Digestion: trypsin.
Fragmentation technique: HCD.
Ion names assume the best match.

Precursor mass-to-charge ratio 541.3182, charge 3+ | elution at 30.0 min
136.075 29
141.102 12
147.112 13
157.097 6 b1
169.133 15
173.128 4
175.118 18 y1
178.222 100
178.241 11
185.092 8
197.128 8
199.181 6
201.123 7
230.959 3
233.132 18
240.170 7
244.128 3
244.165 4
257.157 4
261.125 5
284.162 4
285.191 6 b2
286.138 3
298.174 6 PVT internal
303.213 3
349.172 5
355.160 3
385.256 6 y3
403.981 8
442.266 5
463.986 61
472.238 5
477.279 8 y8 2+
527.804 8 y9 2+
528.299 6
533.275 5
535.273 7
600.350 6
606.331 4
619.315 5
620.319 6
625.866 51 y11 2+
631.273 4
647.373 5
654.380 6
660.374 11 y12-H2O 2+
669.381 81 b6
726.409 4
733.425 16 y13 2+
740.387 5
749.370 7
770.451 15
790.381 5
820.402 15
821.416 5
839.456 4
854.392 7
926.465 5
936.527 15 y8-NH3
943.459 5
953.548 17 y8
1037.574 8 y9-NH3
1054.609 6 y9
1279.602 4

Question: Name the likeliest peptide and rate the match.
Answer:
* (cam)-VKSPVTPVSERPIR, 85%

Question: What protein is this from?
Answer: DEK domain-containing chromatin-associated protein 1 (DEK1, Q9SMM8), residues 50 to 63 (not unique: other genes encoding it, 1).

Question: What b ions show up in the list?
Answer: b1, b2 and b6.

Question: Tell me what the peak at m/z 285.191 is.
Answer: It is b2 at m/z 285.191: the first 2 residues (VK), charge 1+.

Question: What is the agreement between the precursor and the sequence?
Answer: Expected m/z 541.3177; deviation +1.0 ppm.